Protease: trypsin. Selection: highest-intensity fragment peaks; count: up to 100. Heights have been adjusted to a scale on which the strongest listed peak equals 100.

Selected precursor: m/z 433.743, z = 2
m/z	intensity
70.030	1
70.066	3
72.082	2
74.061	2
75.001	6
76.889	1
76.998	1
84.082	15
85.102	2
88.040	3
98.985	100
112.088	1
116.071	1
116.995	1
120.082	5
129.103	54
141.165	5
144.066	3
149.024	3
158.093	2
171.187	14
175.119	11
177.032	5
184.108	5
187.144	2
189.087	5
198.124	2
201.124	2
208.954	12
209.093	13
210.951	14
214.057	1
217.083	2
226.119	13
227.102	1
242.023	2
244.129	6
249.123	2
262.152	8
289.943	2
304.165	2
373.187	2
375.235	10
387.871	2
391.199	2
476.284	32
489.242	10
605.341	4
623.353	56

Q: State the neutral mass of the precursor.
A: 865.471 Da, obtained as 2 × (m/z − 1.00728).

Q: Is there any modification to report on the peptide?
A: No.

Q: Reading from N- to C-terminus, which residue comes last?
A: R, that is, arginine.

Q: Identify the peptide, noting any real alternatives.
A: DKFTISR (very high, 99%)

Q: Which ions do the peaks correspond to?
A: y1 175.119, y2 262.152, y3 375.235, y4 476.284, y5 623.353, b2 244.129, b3 391.199, y1-NH3 158.093, b2-H2O 226.119, b2-NH3 227.102, b3-H2O 373.187, a1 88.040, T immonium 74.061, K-NH3 immonium 84.082, R-NH3 immonium 112.088, F immonium 120.082

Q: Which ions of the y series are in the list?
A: y1, y2, y3, y4 and y5.

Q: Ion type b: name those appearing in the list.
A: b2 and b3.

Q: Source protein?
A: Ig-like domain-containing protein (A0ABK0M4I6), residues 66 to 72 (not unique: other genes encoding it, 2).